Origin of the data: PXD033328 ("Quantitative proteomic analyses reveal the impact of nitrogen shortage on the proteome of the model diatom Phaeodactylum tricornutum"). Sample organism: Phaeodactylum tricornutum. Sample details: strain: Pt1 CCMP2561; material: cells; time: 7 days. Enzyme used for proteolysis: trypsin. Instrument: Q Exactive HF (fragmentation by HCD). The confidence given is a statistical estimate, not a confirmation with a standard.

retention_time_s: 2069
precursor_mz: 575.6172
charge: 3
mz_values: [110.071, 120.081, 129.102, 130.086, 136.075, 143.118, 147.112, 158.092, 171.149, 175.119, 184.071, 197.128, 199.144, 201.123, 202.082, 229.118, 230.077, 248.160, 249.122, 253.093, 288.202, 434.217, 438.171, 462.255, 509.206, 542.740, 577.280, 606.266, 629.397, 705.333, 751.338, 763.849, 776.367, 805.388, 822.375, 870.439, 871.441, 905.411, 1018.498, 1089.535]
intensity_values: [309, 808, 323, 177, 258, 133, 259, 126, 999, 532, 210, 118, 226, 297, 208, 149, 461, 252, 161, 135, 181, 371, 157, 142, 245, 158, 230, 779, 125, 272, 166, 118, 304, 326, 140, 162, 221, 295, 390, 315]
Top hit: VVGQDHALEAVGDC[Carbamidomethyl]VR
Certainty: 99%
Competing matches: nothing close
Modifications: carbamidomethylation on C14
Elemental formula: C71H117N23O25S
Calculated monoisotopic mass: 1723.8312 Da
Explained intensity: 47%
Bonds covered: 9 of 15
From protein: Uncharacterized protein (PHATRDRAFT_26173, B7FUC8)
Taxon: Phaeodactylum tricornutum
Precursor neutral mass: 1723.830 Da
Residues whose order the peaks leave open: G3-H6, G12-D13, C14-V15
Assigned peaks:
y1: 175.12
y3: 434.22
y5: 606.27
y6: 705.33
y7: 776.37
y8: 905.41
y9: 1018.50
y10: 1089.54
y14^2: 763.85
b2: 199.14
y1-NH3: 158.09
a2: 171.15
internal DH: 253.09
internal GQDH: 438.17
Imm-H: 110.07